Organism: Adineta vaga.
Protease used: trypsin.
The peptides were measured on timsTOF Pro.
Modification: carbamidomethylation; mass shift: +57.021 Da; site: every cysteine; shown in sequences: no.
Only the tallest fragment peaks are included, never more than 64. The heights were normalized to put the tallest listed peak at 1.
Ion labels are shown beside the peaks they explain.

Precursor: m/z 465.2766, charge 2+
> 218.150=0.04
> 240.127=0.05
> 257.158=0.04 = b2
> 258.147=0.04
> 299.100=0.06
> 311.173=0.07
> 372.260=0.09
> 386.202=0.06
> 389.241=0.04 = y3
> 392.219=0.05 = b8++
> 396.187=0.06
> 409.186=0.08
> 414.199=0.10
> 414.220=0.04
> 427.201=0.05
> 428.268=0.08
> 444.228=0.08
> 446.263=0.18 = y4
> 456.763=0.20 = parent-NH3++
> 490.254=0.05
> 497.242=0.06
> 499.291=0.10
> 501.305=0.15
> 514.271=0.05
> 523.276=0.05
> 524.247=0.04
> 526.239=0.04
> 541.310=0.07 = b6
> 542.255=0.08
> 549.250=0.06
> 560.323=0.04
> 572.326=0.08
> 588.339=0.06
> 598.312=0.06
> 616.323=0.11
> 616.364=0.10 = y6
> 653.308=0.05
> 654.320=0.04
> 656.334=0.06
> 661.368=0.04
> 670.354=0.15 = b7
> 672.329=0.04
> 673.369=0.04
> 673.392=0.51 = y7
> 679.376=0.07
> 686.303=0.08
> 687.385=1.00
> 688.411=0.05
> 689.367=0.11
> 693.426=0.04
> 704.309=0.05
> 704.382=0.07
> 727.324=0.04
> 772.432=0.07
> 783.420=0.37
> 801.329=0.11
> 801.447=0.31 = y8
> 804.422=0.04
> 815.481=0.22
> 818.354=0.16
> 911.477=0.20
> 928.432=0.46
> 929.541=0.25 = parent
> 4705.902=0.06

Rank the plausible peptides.
KQGGLGELK [0.99]

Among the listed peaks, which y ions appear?
y3, y4, y6, y7 and y8.